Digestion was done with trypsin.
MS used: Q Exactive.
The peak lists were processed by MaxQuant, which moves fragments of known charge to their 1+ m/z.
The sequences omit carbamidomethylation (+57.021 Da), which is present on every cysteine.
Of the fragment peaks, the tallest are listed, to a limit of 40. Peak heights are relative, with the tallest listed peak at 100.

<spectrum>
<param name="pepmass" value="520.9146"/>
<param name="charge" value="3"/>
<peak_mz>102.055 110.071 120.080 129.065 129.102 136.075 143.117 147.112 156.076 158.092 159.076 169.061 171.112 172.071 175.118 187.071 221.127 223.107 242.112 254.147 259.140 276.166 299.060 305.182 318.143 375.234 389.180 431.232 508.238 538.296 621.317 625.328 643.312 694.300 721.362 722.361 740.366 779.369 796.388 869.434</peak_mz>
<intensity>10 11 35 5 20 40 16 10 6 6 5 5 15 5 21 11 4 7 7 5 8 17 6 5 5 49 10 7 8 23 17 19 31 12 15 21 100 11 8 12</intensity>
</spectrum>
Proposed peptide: KSEYEGAGNSYVTR, 99%
Chemical formula: C66H101N19O25
Mass error: +0.2 ppm
Share of listed intensity explained: 44%
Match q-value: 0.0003
Protein match: Uncharacterized protein (DASC09_034320, A0AAV5QND3)
Protein positions: 141-154
Measured neutral mass: 1559.722 Da
Labelled peaks: 175.118 is y1, 276.166 is y2, 375.234 is y3, 538.296 is y4, 625.328 is y5, 796.388 is y7, 508.238 is b4, 694.300 is b6, 158.092 is y1-17, 259.140 is y2-17, 721.362 is y6-18, 779.369 is y7-17, 129.065 is int. GA, 159.076 is int. EG-28, 169.061 is int. EG-18, 172.071 is int. GN, 187.071 is int. EG, 102.055 is imm E, 136.075 is imm Y